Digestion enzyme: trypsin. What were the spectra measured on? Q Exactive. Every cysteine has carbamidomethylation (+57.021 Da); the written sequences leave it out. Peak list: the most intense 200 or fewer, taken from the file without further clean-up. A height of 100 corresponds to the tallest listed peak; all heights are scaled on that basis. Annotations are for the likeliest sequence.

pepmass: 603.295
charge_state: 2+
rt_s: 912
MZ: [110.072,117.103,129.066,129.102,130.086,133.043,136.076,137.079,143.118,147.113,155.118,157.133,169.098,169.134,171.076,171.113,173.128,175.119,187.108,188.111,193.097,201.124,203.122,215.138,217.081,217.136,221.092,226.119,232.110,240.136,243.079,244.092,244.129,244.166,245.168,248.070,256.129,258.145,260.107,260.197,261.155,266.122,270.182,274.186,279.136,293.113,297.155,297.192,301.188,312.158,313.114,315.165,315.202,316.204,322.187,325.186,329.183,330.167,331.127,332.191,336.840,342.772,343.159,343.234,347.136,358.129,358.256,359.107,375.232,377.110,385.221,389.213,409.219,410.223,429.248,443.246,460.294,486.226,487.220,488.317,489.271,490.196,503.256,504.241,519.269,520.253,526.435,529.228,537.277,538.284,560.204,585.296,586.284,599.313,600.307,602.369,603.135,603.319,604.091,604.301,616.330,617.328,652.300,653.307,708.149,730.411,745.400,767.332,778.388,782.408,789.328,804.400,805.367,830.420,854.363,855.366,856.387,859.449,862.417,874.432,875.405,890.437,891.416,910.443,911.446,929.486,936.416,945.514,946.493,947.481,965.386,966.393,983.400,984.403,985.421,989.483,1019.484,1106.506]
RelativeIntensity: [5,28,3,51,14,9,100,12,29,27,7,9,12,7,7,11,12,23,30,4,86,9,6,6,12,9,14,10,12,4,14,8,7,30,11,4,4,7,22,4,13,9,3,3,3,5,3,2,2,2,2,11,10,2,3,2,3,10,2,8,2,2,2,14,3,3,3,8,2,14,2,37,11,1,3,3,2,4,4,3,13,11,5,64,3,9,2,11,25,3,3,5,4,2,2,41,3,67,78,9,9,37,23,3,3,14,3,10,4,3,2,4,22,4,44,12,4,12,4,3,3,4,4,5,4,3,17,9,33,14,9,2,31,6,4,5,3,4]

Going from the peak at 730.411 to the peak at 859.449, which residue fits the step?
The residue mass of glutamate (E) is 129.043, which matches the gap of 129.038.

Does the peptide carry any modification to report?
Yes, modified as follows: deamidation on N7.

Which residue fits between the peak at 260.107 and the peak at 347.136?
Observed 87.029, residue mass 87.032, matched to serine (S).

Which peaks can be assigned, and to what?
147.113 y1, 261.155 y2, 332.191 y3, 389.213 y4, 504.241 y5, 617.328 y6, 730.411 y7, 859.449 y8, 946.493 y9, 1106.506 y10, 260.107 b2, 347.136 b3, 129.102 y1-H2O, 130.086 y1-NH3, 244.129 y2-NH3, 315.165 y3-NH3, 487.220 y5-NH3, 600.307 y6-NH3, 856.387 b8-H2O, 232.110 a2, 244.092 int(N[Deamidated]GA), 312.158 int(SEL-H2O), 330.167 int(SEL), 377.110 int(CSE), 490.196 int(CSEL), 133.043 imm C(cam)

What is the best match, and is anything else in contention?
VCSELIN[Deamidated]GANK (confidence 99%)